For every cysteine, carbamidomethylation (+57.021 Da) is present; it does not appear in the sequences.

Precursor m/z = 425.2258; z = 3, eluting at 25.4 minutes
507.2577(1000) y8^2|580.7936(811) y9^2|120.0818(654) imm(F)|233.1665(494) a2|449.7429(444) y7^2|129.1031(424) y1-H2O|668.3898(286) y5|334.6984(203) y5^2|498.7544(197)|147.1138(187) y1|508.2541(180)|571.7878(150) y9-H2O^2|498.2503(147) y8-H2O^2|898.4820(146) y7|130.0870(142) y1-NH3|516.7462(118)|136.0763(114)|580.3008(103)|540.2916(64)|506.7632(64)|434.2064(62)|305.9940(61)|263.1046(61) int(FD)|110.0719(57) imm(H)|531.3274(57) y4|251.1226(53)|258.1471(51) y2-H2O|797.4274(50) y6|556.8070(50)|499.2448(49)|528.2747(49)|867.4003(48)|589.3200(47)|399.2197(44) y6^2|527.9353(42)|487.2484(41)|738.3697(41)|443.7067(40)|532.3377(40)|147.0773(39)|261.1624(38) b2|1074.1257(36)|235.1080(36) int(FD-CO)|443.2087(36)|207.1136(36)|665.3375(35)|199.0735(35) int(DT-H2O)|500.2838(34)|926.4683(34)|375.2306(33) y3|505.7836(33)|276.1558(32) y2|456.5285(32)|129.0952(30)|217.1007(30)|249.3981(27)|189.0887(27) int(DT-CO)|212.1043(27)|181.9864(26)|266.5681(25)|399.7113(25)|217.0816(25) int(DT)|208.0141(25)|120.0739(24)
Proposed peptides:
1. LFDTQ[Deamidated]HRVEK (0.99)
Calculated mass: 1272.6463 Da; Backbone bonds with an ion: 9 of 9; Stretches of unproven order: none

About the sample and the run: Taxon: Homo sapiens. Protein digestion was performed with trypsin. Fragmentation was carried out by HCD.